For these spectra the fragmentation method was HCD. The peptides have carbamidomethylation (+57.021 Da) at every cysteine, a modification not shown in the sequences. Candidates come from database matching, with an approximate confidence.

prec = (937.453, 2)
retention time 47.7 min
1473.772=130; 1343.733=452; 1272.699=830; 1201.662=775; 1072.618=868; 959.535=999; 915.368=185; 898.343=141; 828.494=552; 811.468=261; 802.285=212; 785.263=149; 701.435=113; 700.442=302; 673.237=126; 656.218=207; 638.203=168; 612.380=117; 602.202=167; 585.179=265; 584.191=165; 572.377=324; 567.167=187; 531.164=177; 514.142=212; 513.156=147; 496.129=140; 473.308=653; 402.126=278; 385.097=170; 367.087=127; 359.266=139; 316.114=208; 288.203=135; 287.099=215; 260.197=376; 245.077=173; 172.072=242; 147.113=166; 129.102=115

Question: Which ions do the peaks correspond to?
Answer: y1 +K (147.113), y2 +L (260.197), y3 +V (359.266), y4 +N (473.308), y5 +V (572.377), y6 +Q (700.442), y7 +Q (828.494), y8 +M (959.535), y9 +L (1072.618), y10 +E (1201.662), y11 +A (1272.699), y12 +A (1343.733), b2 +NG (172.072), b3 +D (287.099), b4 +D (402.126), b5 +E (531.164), b6 +A (602.202), b7 +A (673.237), b8 +E (802.285), b9 +L (915.368), y1-H2O (129.102), y7-NH3 (811.468), b4-NH3 (385.097), b5-H2O (513.156), b5-NH3 (514.142), b6-H2O (584.191), b6-NH3 (585.179), b7-NH3 (656.218), b8-NH3 (785.263), b9-NH3 (898.343), int. DE (245.077), int. DEA (316.114)

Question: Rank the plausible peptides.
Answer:
  NGDDEAAELMQQVNVLK, probability 0.99

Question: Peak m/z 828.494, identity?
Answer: m/z 828.494 corresponds to y7, i.e. the last 7 residues (QQVNVLK), charge 1+.